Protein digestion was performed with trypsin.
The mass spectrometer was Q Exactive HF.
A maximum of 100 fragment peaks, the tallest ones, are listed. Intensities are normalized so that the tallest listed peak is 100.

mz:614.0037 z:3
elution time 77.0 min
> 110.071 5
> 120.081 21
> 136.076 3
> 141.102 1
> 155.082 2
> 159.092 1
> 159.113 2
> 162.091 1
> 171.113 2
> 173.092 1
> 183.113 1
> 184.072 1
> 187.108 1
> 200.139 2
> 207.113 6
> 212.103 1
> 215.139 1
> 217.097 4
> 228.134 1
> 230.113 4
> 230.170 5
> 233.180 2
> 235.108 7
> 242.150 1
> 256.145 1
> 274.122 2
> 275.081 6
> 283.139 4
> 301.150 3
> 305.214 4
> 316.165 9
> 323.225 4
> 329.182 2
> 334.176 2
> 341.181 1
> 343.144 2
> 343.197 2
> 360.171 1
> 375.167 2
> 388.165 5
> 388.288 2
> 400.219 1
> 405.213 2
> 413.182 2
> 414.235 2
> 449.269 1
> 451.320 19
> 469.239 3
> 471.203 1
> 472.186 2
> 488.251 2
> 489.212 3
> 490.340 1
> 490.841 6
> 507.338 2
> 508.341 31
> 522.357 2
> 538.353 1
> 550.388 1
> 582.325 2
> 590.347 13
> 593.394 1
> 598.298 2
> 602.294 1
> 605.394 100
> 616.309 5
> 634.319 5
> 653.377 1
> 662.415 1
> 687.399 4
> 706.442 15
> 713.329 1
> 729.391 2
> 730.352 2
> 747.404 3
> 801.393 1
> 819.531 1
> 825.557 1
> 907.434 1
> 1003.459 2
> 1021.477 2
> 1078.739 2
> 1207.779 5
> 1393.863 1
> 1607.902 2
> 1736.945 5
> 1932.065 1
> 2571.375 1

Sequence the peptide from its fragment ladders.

With m/z 614.0037 and charge 3+, the precursor has a neutral mass of 1838.989 Da.

Reading from the C-terminal end, the y series starts at water plus a proton (19.018):
y1 451.320: +432.302 = K(+304.21)
y2 508.341: +57.021 = G
y3 605.394: +97.053 = P
y4 706.442: +101.048 = T
y5 819.531: +113.089 = L/I
Whole peptide (MH+) minus the last y ion: 1020.47 = an open gap

The b series is read from the N-terminus and starts from a proton (1.007):
b2 235.108: +234.101 = a gap (could be A + Y, or F + S, or H + P, in either order)
b3 334.176: +99.068 = V
b4 405.213: +71.037 = A
b6 634.319: +229.106 = a gap (could be Q + T, in either order)
b7 747.404: +113.085 = L/I
b8 907.434: +160.030 = C(+57.02)
b9 1021.477: +114.043 = N

From these steps alone: [234.101 Da]VA[229.106 Da]LC[Carbamidomethyl]NLTPGK[TMTpro]. L is written for L/I.

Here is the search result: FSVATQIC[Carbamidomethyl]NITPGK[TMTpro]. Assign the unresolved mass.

Gap 234.101 -> FS (234.100)
Gap 229.106 -> TQ (229.106)
Total: 1838.989 Da calculated, 1838.989 Da from the precursor.

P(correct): 0.99
Fragment assignments:
ion	m/z
imm F	120.081
internal PG	155.082
internal SV-CO	159.113
internal VA	171.113
internal AT	173.092
internal SV	187.108
internal NI-CO	200.139
a2	207.113
internal TQ-H2O	212.103
internal IT	215.139
b2-H2O	217.097
internal NI	228.134
internal TQ	230.113
b2	235.108
internal QI	242.150
internal IC[Carbamidomethyl]	274.122
internal C[Carbamidomethyl]N	275.081
internal ATQ-H2O	283.139
internal ATQ	301.150
cleaved tag	305.214
b3-H2O	316.165
internal NIT	329.182
b3	334.176
internal TQI	343.197
internal IC[Carbamidomethyl]N	388.165
internal VATQ	400.219
b4	405.213
internal ATQI	414.235
y1	451.320
b5-H2O	488.251
internal C[Carbamidomethyl]NIT	489.212
y2	508.341
y3	605.394
b6-H2O	616.309
b6	634.319
y4	706.442
b7-H2O	729.391
b7	747.404
y5	819.531
b8	907.434
b9-H2O	1003.459
b9	1021.477